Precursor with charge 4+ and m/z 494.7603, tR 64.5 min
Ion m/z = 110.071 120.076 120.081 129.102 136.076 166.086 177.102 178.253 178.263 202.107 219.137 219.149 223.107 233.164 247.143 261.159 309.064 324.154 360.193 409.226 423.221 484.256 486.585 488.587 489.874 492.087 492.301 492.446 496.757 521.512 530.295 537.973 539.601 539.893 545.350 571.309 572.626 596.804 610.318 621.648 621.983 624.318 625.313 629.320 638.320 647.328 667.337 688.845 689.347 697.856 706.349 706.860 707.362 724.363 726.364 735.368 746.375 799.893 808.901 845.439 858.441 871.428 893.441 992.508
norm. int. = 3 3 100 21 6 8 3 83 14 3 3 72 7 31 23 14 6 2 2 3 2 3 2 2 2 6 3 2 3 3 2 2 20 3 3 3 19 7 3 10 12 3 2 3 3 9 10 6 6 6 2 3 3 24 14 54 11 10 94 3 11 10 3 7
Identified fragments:
* 166.086 = y1
* 223.107 = y2
* 324.154 = y3
* 610.318 = y6
* 667.337 = y7
* 724.363 = y8
* 871.428 = y9
* 706.860 = y13^2
* 735.368 = y14^2
* 808.901 = y15^2
* 539.601 = y15^3
* 858.441 = y16^2
* 572.626 = y16^3
* 621.648 = y17^3
* 261.159 = b2
* 706.349 = y8-H2O
* 624.318 = y12-H2O^2
* 697.856 = y13-H2O^2
* 726.364 = y14-H2O^2
* 799.893 = y15-H2O^2
* 233.164 = a2
* 219.149 = FV-CO internal
* 247.143 = FV internal
* 110.071 = imm. H
* 120.081 = imm. F
* 621.983 = y17^3+i
* 707.362 = y13^2+i
Best match: IFVFGFRTHFGGGKTTGF
Confidence: firm
Mods: none | Precursor mass error: +0.8 ppm | Matched intensity: 69% | Bonds covered: 12 of 17 | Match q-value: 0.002 | Protein match: Small ribosomal subunit protein eS24 (RPS24, P62847) | Protein's organism: Homo sapiens | Precursor neutral mass: 1975.012 Da

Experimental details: The material is from Homo sapiens. Recorded for this sample: material: brain tumor tissue; clinical group: medulloblastoma; extract: HLA class II immunoprecipitation (Tü39 and L243). The analysis was done without digesting the sample with a protease. Fragment spectra were generated by HCD and measured on Orbitrap Fusion Lumos.